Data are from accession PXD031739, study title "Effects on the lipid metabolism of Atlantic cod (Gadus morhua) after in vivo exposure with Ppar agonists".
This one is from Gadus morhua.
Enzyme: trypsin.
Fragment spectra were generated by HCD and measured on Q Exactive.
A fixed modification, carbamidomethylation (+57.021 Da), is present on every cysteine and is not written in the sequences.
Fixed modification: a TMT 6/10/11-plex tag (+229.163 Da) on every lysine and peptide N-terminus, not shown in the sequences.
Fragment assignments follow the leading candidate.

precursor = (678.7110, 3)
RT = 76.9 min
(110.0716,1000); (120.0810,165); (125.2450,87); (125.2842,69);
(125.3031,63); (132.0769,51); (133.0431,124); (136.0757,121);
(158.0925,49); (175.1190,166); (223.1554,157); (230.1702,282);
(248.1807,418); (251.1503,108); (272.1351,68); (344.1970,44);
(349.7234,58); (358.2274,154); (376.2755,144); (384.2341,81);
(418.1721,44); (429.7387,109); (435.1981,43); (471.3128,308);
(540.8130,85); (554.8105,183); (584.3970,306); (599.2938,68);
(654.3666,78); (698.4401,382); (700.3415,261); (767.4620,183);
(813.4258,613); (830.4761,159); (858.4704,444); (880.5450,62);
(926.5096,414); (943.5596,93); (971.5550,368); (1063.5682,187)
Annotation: y1 (175.1190), y4 (599.2938), y5 (700.3415), y6 (813.4258), y7 (926.5096), y8 (1063.5682), b1 (358.2274), b2 (471.3128), b3 (584.3970), b4 (698.4401), b5 (858.4704), b6 (971.5550), b7^2+ (554.8105), y1-NH3 (158.0925), y2-NH3 (272.1351), y3-NH3 (435.1981), a5 (830.4761), a6 (943.5596), int. LH-CO (223.1554), int. LH (251.1503), imm H (110.0716), imm F (120.0810), imm C(cam) (133.0431), imm Y (136.0757), cleaved tag (230.1702)
Sequence: QLLNCLHIITFYNR (firm, 99%)
Modifications: only the fixed ones | Chemical formula: C90[13C]4H149N24[15N]O23S | Theoretical neutral mass: 2033.1083 Da | From protein: Alpha-1,4 glucan phosphorylase (PYGM, A0A8C5CAC6) | Protein positions: 577-590